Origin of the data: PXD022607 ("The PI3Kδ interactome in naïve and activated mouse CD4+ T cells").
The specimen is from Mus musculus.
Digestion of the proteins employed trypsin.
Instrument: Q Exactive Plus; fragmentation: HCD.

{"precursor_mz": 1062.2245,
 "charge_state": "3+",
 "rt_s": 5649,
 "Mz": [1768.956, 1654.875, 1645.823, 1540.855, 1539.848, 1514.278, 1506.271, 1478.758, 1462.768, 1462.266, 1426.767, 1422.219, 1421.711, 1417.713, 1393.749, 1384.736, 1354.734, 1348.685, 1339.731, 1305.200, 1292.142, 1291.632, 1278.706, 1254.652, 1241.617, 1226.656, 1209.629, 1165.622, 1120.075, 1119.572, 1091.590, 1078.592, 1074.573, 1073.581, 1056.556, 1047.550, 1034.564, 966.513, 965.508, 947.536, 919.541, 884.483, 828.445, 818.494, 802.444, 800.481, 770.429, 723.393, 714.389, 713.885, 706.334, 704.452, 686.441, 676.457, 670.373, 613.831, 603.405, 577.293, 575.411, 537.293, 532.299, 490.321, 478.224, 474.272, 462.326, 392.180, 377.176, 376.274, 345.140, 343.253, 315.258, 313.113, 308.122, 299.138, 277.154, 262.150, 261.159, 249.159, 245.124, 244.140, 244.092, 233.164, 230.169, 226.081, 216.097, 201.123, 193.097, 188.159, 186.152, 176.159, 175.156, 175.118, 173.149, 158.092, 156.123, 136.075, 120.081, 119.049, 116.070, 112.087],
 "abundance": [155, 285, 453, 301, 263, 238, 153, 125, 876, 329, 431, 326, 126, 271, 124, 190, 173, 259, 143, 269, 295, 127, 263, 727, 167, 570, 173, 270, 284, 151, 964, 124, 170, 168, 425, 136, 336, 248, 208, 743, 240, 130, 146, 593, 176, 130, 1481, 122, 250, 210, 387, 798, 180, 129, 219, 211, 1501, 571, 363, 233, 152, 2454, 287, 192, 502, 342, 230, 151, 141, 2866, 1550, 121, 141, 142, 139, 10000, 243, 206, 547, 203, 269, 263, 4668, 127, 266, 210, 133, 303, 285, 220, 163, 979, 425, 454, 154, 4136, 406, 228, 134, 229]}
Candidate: (tmt)-LFLTNESGYYLDISLYK(tmt)EVTDSR
P(correct): 0.99
Calculated mass: 3183.6745 Da
Bonds covered: 22 of 22
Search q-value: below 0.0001
Protein's organism: Mus musculus
Identified fragments: y2 262.15; cleaved tag 230.17; immonium Y 136.08; b1 343.25; b2 490.32; a1 315.26; b3 603.41; y11^2+ 770.43; y1 175.12; b8 1091.59; b21^2+ isotope 1462.77; b4 704.45; b6 947.54; b9 1254.65; b5 818.49; y5 577.29; y8 1226.66; y2-NH3 245.12; a2 462.33; y1-NH3 158.09; b12 1645.82; y10 1426.77; prec-NH3^3+ 1056.56; immonium F 120.08; y6 706.33; a3 575.41; int(YLD) 392.18; b7 1034.56; b21^2+ 1462.27; y22^2+ isotope 1422.22; y11 isotope 1540.86; y20^2+ isotope 1292.14; y4 478.22; y12 1654.88; y17^2+ isotope 1120.08; b10 1417.71; int(NE) 244.09; int(TN) 216.10; int(FL-CO) 233.16; y11 1539.85; y10^2+ isotope 714.39; int(FL) 261.16; a6 919.54; y3 377.18; immonium R-NH3 112.09; y9^2+ 670.37; y8^2+ 613.83; y10^2+ 713.89; int(IS) 201.12; int(YL-CO) 249.16; y2-H2O 244.14; b4-H2O 686.44; y8-NH3 1209.63; b8-NH3 1074.57; b8-H2O 1073.58; y7^2+ 532.30; y17^2+ 1119.57; y9 1339.73; int(TNE) 345.14; int(SGY) 308.12; int(YL) 277.15; y15^2+ 1047.55; y13^2+ 884.48; b5-H2O 800.48; a4 676.46; y20^2+ 1291.63; int(NE-H2O) 226.08; y22^2+ 1421.71